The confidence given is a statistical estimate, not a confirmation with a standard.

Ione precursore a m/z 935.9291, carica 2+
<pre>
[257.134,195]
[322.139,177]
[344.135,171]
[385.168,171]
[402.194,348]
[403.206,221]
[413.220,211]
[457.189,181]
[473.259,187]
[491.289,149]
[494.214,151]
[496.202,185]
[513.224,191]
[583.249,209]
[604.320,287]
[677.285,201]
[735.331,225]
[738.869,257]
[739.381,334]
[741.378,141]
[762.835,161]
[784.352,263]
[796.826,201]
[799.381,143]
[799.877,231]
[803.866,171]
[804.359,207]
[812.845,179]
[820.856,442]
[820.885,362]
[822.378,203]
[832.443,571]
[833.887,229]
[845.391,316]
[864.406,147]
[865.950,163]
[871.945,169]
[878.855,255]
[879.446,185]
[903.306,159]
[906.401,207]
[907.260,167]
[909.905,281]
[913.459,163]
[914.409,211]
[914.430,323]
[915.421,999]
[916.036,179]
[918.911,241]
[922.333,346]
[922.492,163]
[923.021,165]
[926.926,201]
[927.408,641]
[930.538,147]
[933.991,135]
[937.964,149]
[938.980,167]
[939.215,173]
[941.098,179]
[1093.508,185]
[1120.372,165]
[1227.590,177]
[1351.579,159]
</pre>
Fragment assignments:
| m/z | ion |
|---|---|
| 832.443 | y7 |
| 735.331 | y12^2 |
| 820.885 | y13^2 |
| 402.194 | b3 |
| 677.285 | b5 |
| 385.168 | b3-NH3 |
| 513.224 | b4-NH3 |
| 926.926 | parent-H2O^2 |
| 927.408 | parent-NH3^2 |
Best hit: TEK(carb)QM(ox)TC(cam)TDINTLTR (long shot); or (carb)-TEKQM(ox)TC(cam)TDINTLTR (long shot)

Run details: Experimental condition: organism: Macaca fascicularis; material: sperm. Enzyme: trypsin. The mass spectrometer used for acquisition was timsTOF Pro.